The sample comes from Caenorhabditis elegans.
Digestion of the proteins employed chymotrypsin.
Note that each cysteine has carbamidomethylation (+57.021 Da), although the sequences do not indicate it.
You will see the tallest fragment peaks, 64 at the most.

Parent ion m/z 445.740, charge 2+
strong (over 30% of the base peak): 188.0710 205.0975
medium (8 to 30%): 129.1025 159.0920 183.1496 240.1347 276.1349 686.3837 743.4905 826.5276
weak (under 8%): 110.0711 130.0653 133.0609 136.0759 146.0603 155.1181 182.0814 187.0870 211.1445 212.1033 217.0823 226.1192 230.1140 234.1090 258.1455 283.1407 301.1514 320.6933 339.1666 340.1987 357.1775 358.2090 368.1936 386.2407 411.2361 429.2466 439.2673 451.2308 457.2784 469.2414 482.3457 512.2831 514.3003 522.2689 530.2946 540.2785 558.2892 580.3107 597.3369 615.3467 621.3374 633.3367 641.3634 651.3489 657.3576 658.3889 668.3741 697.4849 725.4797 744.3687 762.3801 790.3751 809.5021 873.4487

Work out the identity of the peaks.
{"205.0975": "y1", "276.1349": "y2", "633.3367": "y6", "762.3801": "y7", "258.1455": "b2", "386.2407": "b3", "457.2784": "b4", "514.3003": "b5", "615.3467": "b6", "686.3837": "b7", "187.0870": "y1-H2O", "744.3687": "y7-H2O", "240.1347": "b2-H2O", "439.2673": "b4-H2O", "597.3369": "b6-H2O", "668.3741": "b7-H2O", "658.3889": "a7", "212.1033": "internal AGT-H2O", "230.1140": "internal AGT", "301.1514": "internal AGTA", "358.2090": "internal KAGT", "159.0920": "imm(W)"}

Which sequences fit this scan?
KEKAGTAW (prob. 99%)

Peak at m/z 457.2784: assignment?
The peak at m/z 457.2784 is b4: the first 4 residues (KEKA), charge 1+.

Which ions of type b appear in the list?
b2, b3, b4, b5, b6 and b7.

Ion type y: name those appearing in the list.
y1, y2, y6 and y7.

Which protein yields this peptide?
Malate dehydrogenase (CELE_VF13D12L.3, G5EDW8), residues 117 to 124.